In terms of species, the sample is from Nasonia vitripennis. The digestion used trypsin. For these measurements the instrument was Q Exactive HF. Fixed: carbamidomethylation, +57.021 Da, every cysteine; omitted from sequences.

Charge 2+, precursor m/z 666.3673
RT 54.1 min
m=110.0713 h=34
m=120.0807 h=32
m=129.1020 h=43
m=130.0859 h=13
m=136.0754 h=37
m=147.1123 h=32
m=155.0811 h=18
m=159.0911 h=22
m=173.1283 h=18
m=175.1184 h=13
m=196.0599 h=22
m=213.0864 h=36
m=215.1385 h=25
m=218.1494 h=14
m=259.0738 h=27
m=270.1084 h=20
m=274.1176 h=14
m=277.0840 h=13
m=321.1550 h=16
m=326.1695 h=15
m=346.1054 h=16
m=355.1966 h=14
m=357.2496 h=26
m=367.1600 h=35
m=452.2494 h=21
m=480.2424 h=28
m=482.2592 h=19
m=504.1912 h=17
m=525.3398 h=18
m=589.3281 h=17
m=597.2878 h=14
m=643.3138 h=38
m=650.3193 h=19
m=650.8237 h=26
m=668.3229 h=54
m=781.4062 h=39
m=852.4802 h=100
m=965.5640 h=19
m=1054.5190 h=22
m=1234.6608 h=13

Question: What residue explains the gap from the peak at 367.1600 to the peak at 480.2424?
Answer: A gap of 113.0824 fits leucine or isoleucine (L/I), residue mass 113.0841.

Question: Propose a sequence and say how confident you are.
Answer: PGPDLPETPAPLK
Conf.: firm, 99%

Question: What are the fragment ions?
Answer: 147.1123 y1; 357.2496 y3; 525.3398 y5; 852.4802 y8; 965.5640 y9; 589.3281 y11++; 1234.6608 y12; 155.0811 b2; 367.1600 b4; 480.2424 b5; 129.1020 y1-H2O; 130.0859 y1-NH3; 1054.5190 b11-H2O; 452.2494 a5; 270.1084 internal-GPD; 326.1695 internal-PDL
Likely interfering peptide: EM(ox)SWIADTYAK, charge 2, m/z 665.80; its peaks: 218.1494 y2; 277.0840 b2; 482.2592 y4; 597.2878 y5; 668.3229 y6; 781.4062 y7